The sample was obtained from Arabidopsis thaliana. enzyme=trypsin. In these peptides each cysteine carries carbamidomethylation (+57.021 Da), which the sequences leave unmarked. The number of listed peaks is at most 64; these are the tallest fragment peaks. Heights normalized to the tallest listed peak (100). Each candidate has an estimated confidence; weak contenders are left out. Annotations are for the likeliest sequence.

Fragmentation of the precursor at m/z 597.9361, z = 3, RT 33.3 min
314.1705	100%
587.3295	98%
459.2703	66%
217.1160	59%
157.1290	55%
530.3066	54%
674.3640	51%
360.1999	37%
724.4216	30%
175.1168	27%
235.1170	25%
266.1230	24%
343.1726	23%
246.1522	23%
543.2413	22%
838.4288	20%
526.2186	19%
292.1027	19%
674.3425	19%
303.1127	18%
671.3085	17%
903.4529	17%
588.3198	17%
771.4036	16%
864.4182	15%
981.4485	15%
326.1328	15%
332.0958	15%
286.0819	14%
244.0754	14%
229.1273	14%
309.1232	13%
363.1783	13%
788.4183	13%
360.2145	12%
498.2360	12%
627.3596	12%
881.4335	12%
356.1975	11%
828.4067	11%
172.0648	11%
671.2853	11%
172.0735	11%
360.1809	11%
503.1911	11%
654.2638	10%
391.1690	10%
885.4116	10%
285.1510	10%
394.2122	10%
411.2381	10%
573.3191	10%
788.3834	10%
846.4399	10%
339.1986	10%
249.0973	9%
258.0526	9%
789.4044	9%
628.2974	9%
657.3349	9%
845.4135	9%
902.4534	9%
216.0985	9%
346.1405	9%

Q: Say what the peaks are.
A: y1 (175.12) | y2 (246.15) | y3 (360.20) | y4 (459.27) | y5 (530.31) | y6 (587.33) | y7 (674.36) | y9 (845.41) | y10 (902.45) | b4 (356.20) | y2-NH3 (229.13) | y3-NH3 (343.17) | y7-NH3 (657.33) | y9-NH3 (828.41) | y10-NH3 (885.41) | internal SGA (216.10) | internal NGM (303.11)

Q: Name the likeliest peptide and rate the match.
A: AINGMECNGGNSGAVNAR
Probability correct: 99%
Runners-up: none found